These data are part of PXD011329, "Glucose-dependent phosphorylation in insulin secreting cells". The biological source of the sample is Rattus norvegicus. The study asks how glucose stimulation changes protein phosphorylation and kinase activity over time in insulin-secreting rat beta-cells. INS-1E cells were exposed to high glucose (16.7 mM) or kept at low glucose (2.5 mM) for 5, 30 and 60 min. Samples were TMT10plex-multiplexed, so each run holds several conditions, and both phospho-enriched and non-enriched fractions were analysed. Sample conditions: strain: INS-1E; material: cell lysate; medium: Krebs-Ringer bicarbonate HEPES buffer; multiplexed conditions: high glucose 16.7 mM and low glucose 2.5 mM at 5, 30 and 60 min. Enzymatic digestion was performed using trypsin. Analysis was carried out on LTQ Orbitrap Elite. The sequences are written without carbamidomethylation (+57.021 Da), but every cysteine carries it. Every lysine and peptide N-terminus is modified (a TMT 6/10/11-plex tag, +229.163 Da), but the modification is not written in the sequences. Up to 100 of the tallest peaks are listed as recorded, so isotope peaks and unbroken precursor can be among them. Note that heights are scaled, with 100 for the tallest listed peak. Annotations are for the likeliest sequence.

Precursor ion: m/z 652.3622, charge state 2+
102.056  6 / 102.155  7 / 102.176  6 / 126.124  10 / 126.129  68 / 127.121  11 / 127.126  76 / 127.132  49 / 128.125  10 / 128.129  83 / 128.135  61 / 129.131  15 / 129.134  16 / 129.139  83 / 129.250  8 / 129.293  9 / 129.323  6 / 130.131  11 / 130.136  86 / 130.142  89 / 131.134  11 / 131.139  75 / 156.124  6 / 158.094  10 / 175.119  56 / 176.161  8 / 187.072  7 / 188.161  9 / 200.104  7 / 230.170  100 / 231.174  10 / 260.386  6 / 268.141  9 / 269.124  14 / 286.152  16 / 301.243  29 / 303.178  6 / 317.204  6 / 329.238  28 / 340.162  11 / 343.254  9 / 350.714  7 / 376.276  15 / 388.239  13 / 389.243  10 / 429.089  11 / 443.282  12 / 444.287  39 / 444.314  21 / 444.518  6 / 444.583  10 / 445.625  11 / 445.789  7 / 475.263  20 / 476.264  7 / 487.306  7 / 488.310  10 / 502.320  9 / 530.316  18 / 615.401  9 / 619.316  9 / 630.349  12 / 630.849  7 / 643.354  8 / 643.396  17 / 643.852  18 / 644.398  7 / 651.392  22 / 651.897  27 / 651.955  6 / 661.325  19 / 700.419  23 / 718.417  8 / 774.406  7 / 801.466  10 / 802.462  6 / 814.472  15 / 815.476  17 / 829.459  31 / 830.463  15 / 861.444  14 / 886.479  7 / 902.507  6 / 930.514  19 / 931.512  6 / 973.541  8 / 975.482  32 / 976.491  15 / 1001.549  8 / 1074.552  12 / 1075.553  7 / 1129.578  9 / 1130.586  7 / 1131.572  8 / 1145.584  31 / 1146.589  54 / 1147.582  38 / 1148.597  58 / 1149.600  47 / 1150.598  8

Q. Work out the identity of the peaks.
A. [(175.119, "y1 +R"), (303.178, "y2 +Q"), (475.263, "y4 +TA"), (661.325, "y6 +GE"), (774.406, "y7 +L"), (861.444, "y8 +S"), (975.482, "y9 +N"), (329.238, "b1 +V"), (443.282, "b2 +N"), (530.316, "b3 +S"), (643.396, "b4 +L"), (700.419, "b5 +G"), (829.459, "b6 +E"), (930.514, "b7 +T"), (1001.549, "b8 +A"), (158.094, "y1-17"), (286.152, "y2-17"), (301.243, "a1"), (502.320, "a3"), (615.401, "a4"), (801.466, "a6"), (643.354, "precursor-18(2+)"), (643.852, "precursor-17(2+)"), (102.056, "imm E"), (230.170, "whole tag"), (126.124, "reporter"), (126.129, "reporter"), (127.121, "reporter"), (127.126, "reporter"), (127.132, "reporter"), (128.125, "reporter"), (128.129, "reporter"), (128.135, "reporter"), (129.131, "reporter"), (129.134, "reporter"), (129.139, "reporter"), (130.131, "reporter"), (130.136, "reporter"), (130.142, "reporter"), (131.134, "reporter"), (131.139, "reporter"), (231.174, "whole tag M+1"), (476.264, "y4 M+1"), (644.398, "b4 M+1"), (802.462, "a6 M+1"), (830.463, "b6 M+1"), (931.512, "b7 M+1"), (976.491, "y9 M+1")]

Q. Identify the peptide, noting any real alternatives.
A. VNSLGETAQR [secure]

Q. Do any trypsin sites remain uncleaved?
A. Missed cleavages: none.

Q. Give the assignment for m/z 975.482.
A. It is y9 at m/z 975.482: the last 9 residues (NSLGETAQR), charge 1+.